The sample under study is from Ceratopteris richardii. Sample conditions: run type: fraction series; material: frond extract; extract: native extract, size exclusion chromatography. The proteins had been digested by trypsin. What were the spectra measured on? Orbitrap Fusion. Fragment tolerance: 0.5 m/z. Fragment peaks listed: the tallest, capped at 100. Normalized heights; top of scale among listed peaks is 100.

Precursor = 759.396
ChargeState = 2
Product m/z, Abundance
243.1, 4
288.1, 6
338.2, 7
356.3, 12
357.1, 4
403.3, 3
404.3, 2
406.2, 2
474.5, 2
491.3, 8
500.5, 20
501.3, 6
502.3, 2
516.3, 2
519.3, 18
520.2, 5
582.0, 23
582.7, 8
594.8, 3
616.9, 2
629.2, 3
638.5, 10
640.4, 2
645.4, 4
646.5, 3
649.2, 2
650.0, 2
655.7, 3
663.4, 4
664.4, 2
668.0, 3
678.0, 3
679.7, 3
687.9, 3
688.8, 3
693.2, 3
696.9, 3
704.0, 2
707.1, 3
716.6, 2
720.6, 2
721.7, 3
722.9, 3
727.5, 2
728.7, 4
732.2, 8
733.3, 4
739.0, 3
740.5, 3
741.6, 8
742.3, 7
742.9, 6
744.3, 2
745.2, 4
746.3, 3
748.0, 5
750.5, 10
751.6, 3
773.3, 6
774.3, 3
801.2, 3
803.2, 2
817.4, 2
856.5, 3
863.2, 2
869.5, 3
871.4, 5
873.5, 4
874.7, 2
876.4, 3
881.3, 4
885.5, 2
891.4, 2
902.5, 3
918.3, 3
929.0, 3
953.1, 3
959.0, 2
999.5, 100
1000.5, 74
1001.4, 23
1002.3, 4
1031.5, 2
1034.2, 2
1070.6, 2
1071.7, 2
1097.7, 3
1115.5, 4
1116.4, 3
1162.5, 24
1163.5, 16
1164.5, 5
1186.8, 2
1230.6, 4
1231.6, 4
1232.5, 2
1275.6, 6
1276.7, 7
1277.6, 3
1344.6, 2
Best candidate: EIIYPEGAEIDIR
Estimated confidence: almost certain
Other candidates: none
Modified residues: none | Chemical formula: C68H108N16O23 | Share of listed intensity explained: 59% | Bond coverage: 9 of 12 | Taxon: Ceratopteris richardii | Residues whose order the peaks leave open: E1-I2, G7-A8, I12-R13
Matched peaks: b(2) = 243.1, y(2) = 288.1, b(3)-18 = 338.2, b(3) = 356.3, y(3) = 403.3, y(9)^2+ = 500.5, y(4) = 516.3, b(4) = 519.3, b(4) isotope = 520.2, y(10)^2+ = 582.0, y(11)^2+ = 638.5, y(5) = 645.4, b(6) = 745.2, parent-18^2+ = 750.5, y(7) = 773.3, y(7) isotope = 774.3, b(8) = 873.5, y(8) = 902.5, y(9) = 999.5, y(9) isotope = 1000.5, b(10) = 1115.5, b(10) isotope = 1116.4, y(10) = 1162.5, y(10) isotope = 1163.5, b(11) = 1230.6, b(11) isotope = 1231.6, y(11) = 1275.6